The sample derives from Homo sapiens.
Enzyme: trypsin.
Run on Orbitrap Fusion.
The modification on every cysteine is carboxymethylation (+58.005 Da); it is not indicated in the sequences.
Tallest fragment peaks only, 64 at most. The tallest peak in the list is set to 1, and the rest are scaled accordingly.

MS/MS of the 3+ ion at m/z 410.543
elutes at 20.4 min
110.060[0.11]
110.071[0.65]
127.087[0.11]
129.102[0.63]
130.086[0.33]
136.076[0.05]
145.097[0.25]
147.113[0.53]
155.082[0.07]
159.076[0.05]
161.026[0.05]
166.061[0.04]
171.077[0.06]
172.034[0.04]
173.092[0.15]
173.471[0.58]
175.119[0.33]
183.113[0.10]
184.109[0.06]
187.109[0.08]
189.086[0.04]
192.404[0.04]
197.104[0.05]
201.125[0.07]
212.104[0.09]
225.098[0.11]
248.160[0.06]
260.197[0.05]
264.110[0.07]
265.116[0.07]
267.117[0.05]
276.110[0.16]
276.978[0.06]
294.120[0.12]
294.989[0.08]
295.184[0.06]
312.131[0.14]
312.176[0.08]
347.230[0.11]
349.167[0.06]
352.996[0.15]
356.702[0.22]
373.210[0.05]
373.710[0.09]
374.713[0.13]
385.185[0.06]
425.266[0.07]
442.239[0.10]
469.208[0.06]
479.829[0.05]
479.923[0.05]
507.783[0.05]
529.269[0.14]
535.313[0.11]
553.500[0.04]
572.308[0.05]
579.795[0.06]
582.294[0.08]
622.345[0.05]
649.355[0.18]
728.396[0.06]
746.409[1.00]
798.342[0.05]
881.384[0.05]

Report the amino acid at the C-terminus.
Lysine (K).

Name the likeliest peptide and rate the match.
ATSSHPNSTSLK
Reliability: firm, 99%
Runners-up: none

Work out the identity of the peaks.
110.071 -> imm(H), 129.102 -> y_1-H2O, 130.086 -> y_1-NH3, 145.097 -> a_2, 147.113 -> y_1, 155.082 -> b_2-H2O, 173.092 -> b_2, 183.113 -> internal SL-H2O, 184.109 -> internal PN-CO, 197.104 -> internal SH-CO, 201.125 -> internal SL, 212.104 -> internal PN, 225.098 -> internal SH, 260.197 -> y_2, 294.120 -> internal SSH-H2O, 312.131 -> internal SSH, 347.230 -> y_3, 349.167 -> internal HPN, 373.710 -> y_7++, 442.239 -> y_8++, 529.269 -> y_10++, 535.313 -> y_5, 579.795 -> y_11++, 649.355 -> y_6, 728.396 -> y_7-H2O, 746.409 -> y_7

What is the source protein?
E3 ubiquitin/ISG15 ligase TRIM25 (TRIM25, Q14258), residues 426 to 437.